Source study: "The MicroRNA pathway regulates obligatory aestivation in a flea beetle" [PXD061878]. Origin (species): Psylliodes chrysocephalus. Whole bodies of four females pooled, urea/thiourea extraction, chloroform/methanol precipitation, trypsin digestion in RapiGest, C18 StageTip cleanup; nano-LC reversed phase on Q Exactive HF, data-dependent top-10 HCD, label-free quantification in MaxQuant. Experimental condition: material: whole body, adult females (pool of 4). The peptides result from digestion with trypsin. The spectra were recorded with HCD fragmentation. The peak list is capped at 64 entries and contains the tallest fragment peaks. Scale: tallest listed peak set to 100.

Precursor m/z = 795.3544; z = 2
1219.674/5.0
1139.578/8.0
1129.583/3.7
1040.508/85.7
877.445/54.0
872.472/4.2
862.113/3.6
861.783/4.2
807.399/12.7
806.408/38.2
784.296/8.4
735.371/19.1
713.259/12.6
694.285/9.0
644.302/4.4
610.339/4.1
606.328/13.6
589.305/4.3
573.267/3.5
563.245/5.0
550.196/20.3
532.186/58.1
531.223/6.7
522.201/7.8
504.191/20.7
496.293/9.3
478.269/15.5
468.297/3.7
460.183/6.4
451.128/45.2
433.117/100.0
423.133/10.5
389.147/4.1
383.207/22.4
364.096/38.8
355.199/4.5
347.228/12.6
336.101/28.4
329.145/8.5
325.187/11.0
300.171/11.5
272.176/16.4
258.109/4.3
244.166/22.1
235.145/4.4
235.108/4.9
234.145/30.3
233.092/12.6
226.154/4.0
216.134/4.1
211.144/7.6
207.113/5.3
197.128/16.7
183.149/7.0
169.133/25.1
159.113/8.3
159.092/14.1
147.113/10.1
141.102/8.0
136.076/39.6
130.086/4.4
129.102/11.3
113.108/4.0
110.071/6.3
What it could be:
1. C[Pyro-carbamidomethyl]GYSVYAAEQMISK [70%]
Precursor neutral mass: 1588.694 Da
Fragment ions: y1-H2O (129.102), y1-NH3 (130.086), Imm-Y (136.076), y1 (147.113), internal YA-CO (207.113), y2-H2O (216.134), y2 (234.145), internal YA (235.108), internal EQ (258.109), internal AEQ (329.145), a3 (336.101), y3 (347.228), b3 (364.096), internal EQM (389.147), a4 (423.133), b4-H2O (433.117), b4 (451.128), internal AEQM (460.183), y4 (478.269), a5 (522.201), b5-H2O (532.186), b5 (550.196), y5-NH3 (589.305), y5 (606.328), b6 (713.259), y6 (735.371), b7 (784.296), y7 (806.408), y8 (877.445), y9 (1040.508), y10 (1139.578)